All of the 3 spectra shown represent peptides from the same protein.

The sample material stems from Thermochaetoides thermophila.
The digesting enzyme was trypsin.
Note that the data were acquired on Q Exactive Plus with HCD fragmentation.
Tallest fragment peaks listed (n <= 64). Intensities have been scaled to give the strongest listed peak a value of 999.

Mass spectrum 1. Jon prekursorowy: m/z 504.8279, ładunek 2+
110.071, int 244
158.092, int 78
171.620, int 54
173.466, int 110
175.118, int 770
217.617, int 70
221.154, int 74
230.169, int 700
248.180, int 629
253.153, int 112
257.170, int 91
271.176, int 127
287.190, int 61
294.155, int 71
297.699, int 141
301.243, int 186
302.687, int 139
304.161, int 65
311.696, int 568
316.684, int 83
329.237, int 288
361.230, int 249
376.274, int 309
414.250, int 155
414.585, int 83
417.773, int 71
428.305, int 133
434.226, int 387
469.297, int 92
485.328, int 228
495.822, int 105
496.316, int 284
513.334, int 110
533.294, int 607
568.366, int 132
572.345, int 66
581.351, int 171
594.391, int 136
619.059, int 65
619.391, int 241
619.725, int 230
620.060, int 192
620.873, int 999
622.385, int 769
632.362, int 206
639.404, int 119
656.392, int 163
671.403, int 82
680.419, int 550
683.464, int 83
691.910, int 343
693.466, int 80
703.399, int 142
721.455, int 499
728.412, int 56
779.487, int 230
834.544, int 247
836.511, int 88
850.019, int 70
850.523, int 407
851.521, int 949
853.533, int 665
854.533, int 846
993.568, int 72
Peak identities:
  110.071 imm(H)
  158.092 y1-NH3
  175.118 y1
  230.169 intact tag
  271.176 y2-NH3
  294.155 int. VGH
  301.243 a1
  311.696 b4++
  329.237 b1
  361.230 b5++
  417.773 b6++
  428.305 b2
  485.328 b3
  495.822 precursor-H2O++
  496.316 precursor-NH3++
  581.351 y5
  594.391 a4
  622.385 b4
  680.419 y6
  721.455 b5
  834.544 b6
Matches:
1. [+229.1629]-VVGHVLR, firm, 99%

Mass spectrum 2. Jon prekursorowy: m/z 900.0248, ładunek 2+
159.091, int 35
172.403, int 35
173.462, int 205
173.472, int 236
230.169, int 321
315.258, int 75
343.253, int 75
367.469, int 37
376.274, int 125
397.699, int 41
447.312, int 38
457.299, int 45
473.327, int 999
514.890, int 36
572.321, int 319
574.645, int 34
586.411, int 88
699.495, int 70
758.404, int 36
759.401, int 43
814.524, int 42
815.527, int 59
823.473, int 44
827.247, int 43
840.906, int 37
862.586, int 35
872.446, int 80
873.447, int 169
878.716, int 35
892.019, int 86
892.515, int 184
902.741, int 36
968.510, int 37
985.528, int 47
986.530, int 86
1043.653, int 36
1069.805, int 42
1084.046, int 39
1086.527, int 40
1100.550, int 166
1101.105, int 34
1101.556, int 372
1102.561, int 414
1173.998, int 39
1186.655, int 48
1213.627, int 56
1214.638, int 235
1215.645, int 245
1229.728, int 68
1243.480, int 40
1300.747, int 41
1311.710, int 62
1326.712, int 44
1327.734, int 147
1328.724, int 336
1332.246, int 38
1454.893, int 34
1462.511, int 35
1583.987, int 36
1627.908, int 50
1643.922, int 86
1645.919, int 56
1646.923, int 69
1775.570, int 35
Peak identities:
  159.091 imm(W)
  230.169 intact tag
  315.258 a1
  343.253 b1
  376.274 y1
  457.299 b2
  473.327 y2
  572.321 b3
  586.411 y3
  699.495 y4
  758.404 b4
  814.524 y5
  872.446 b5
  968.510 b6-NH3
  985.528 b6
  1100.550 b7
  1213.627 b8
  1326.712 b9
Matches:
1. [+229.1629]-LNDWNIDLIPK[+229.1629], firm, 99%

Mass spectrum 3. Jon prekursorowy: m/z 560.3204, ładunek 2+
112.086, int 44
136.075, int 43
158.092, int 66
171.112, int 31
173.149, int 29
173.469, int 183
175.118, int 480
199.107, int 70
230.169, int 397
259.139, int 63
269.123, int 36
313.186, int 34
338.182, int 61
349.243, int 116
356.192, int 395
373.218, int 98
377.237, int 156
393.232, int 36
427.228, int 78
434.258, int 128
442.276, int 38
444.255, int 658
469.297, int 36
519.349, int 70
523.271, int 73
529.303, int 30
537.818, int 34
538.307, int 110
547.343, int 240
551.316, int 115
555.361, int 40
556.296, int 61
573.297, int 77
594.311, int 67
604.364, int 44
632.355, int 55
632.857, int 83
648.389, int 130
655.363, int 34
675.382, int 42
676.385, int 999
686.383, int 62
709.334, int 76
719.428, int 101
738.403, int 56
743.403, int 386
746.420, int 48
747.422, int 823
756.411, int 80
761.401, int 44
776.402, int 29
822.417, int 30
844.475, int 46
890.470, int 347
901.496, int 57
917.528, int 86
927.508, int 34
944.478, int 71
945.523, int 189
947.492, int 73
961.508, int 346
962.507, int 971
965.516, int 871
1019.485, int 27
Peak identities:
  112.086 imm(R-NH3)
  158.092 y1-NH3
  171.112 int. GL
  175.118 y1
  199.107 int. PT
  230.169 intact tag
  259.139 y2-NH3
  349.243 a1
  356.192 y3-NH3
  373.218 y3
  377.237 b1
  427.228 y4-NH3
  434.258 b2
  444.255 y4
  519.349 a3
  547.343 b3
  551.316 precursor-H2O++
  573.297 y5
  648.389 a4
  676.385 b4
  686.383 y6
  719.428 a5
  743.403 y7
  747.422 b5
  844.475 b6
  917.528 a7
  927.508 b7-H2O
  945.523 b7
Matches:
1. [+229.1629]-FGLEAPTR, firm, 99%

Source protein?
Rab GDP dissociation inhibitor (CTHT_0029670, G0S8F2, Chaetomium thermophilum).

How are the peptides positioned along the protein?
LNDWNIDLIPK (75-85), FGLEAPTR (185-192), VVGHVLR (313-319).

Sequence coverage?
Sequence coverage: 26/465 residues, 6%.